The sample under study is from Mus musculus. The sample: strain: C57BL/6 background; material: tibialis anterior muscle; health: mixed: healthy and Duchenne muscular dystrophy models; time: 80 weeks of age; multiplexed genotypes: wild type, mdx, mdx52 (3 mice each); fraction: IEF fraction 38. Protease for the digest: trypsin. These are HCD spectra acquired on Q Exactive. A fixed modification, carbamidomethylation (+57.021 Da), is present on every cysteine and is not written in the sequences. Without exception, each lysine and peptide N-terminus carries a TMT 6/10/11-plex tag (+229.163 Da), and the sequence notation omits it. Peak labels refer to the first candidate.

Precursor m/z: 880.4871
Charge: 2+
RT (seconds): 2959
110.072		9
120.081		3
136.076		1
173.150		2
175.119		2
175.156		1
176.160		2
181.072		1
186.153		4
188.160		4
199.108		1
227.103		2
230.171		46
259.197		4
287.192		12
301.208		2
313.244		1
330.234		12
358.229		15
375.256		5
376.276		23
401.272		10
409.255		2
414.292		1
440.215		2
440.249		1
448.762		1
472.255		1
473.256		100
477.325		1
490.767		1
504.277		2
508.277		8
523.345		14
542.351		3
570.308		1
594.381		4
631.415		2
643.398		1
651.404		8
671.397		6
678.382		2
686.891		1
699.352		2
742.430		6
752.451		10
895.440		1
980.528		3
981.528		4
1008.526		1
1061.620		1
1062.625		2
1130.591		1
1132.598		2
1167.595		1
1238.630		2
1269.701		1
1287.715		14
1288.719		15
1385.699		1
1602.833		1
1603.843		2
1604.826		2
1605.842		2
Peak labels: 120.081 Imm-F | 199.108 int. PE-CO | 227.103 int. PE | 230.171 intact tag | 259.197 a1 | 287.192 b1 | 330.234 a2 | 358.229 b2 | 376.276 y1 | 473.256 b3 | 523.345 y2 | 570.308 b4 | 594.381 y3 | 651.404 y4 | 699.352 b5 | 752.451 y5 | 895.440 b7 | 980.528 a8 | 981.528 a8 isotope | 1008.526 b8 | 1061.620 y8 | 1062.625 y8 isotope | 1269.701 y10-H2O | 1287.715 y10 | 1288.719 y10 isotope
Ranking:
* GADPED[-18.0106]VITGAFK, 85%
Chemical formula: C74[13C]8H128N16[15N]2O24 | Precursor error: +2.2 ppm | Bond coverage: 11 of 12 | Neutral mass: 1758.960 Da | Stretches of unproven order: D6-V7